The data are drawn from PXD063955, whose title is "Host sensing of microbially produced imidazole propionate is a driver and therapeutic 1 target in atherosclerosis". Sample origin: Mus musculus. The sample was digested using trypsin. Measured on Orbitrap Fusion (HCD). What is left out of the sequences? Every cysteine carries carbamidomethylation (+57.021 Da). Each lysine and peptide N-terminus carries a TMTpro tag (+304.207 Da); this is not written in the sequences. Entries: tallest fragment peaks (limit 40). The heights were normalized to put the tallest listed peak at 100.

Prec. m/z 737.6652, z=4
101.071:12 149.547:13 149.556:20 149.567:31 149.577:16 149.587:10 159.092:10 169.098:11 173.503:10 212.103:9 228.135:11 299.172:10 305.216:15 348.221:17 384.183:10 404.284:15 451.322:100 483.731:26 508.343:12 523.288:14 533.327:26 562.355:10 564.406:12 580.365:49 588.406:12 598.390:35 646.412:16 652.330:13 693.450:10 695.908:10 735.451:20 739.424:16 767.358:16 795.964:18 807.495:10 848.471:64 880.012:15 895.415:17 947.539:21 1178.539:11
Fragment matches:
451.322,y1 +K
598.390,y2 +F
735.451,y3 +H
695.908,y9^2+
739.424,y10^2+ +S
795.964,y11^2+ +I
880.012,y13^2+ +PA
404.284,b1 +V
533.327,b2 +E
646.412,b3 +L
848.471,b5 +SD
947.539,b6 +V
169.098,internal PA
212.103,internal NP
228.135,internal VQ
101.071,Q immonium
305.216,intact tag
Proposed sequence: VELSDVQNPAISITDNVLHFK
Estimated confidence: 0.99
Modified residues: only the fixed ones
Monoisotopic mass: 2946.6312 Da
Precursor mass error: +0.2 ppm
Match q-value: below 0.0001
Protein: Very-long-chain (3R)-3-hydroxyacyl-CoA dehydratase 3 (Hacd3, Q8K2C9)
Neutral mass: 2946.632 Da